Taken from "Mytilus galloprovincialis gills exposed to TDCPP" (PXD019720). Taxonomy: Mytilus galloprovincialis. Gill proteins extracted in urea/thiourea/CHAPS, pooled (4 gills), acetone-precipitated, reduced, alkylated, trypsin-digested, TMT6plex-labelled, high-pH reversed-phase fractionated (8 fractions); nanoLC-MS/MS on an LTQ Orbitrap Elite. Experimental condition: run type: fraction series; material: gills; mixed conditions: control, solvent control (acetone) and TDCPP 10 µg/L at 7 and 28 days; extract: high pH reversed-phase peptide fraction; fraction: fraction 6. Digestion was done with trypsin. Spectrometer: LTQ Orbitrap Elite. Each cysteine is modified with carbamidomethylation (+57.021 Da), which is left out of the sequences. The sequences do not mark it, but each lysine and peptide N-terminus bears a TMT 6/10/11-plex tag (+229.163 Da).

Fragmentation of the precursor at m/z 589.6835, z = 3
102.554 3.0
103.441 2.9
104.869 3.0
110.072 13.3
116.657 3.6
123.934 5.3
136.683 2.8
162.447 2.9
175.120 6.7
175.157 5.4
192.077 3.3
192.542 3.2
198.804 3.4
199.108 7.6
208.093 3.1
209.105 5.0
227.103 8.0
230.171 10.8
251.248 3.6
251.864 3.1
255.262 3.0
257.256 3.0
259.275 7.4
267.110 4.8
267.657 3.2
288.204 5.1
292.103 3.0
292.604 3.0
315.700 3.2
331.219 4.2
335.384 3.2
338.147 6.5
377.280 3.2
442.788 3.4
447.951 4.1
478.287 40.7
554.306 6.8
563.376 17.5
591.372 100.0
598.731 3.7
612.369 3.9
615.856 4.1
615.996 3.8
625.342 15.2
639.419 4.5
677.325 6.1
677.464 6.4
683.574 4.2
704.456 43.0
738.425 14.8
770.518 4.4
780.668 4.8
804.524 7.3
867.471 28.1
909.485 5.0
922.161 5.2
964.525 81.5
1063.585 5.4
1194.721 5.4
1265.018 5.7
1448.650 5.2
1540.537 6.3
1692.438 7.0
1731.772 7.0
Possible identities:
1. TFLIVPELAHELR - secure, 99%
Explained intensity: 70%
Protein's organism: Mytilus galloprovincialis
Peak assignments:
m/z 591.372: b3
m/z 964.525: y8
m/z 704.456: b4
m/z 478.287: b2
m/z 867.471: y7
m/z 563.376: a3
m/z 625.342: y5
m/z 738.425: y6
m/z 110.072: immonium H
m/z 230.171: intact tag
m/z 227.103: internal PE
m/z 199.108: internal PE-CO
m/z 554.306: y4
m/z 175.120: y1
m/z 338.147: internal AHE
m/z 677.325: internal PELAHE
m/z 1063.585: y9
m/z 288.204: y2
m/z 209.105: internal AH
m/z 267.110: internal HE
m/z 331.219: b1